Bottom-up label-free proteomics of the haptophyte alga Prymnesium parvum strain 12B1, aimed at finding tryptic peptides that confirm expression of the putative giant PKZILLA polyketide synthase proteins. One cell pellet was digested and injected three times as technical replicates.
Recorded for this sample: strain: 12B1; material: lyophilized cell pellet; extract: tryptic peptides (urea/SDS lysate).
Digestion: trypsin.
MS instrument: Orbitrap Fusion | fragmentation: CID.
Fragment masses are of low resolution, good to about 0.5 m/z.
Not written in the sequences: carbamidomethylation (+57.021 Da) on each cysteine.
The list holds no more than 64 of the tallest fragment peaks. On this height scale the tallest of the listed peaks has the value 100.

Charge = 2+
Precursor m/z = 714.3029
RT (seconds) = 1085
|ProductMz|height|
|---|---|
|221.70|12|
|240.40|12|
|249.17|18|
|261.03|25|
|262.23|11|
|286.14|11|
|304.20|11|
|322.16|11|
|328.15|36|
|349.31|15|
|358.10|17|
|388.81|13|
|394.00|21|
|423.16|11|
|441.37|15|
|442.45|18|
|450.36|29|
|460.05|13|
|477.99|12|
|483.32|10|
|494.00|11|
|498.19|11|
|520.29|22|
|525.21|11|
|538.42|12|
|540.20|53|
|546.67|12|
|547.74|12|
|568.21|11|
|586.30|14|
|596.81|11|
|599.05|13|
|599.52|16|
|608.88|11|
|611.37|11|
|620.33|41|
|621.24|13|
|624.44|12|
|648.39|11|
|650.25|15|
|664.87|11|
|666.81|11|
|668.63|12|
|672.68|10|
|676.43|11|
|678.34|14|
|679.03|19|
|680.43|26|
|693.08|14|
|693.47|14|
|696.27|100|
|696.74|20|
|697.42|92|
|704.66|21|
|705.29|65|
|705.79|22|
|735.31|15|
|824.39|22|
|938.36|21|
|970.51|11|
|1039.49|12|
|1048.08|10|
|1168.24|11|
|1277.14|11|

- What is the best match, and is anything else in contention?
  STAETNMNETSSR (confident, 99%)

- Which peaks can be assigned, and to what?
  y3+ 349.31, y4+ 450.36, y6+ 693.47, y7+ 824.39, y8+ 938.36, y9+ 1039.49, y9++ 520.29, y11++ 620.33, b7+ 735.31, b6-H2O+ 586.30, precursor-H2O++ 705.29